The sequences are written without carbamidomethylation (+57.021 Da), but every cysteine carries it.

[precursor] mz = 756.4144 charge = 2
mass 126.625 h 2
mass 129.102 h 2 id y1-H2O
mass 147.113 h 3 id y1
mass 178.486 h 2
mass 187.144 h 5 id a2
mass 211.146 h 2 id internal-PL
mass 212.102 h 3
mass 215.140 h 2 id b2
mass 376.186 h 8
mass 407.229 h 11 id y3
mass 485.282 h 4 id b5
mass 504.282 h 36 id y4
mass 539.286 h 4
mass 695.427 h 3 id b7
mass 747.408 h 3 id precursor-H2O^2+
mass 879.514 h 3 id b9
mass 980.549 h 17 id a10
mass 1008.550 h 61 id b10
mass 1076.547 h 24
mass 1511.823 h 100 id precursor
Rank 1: TLGGRPLPSEPPYK, 99%
PTMs: none; Monoisotopic mass: 1510.8144 Da; Explained intensity: 86%; Bond coverage: 7 of 13; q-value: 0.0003; Protein match: Eukaryotic translation initiation factor 4H isoform X1 (LOC113502863, A0A7E5WJ90); Organism: Trichoplusia ni

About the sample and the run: The study's record names Spodoptera frugiperda and Trichoplusia ni. Conditions of this sample: strain: High Five; material: cells; extract: tryptic peptides, high pH reversed-phase prefractionated; method: MaxQuant Andromeda peak list, HCD FTMS. Proteins were proteolysed with trypsin. The peak lists were processed by MaxQuant, which moves fragments of known charge to their 1+ m/z.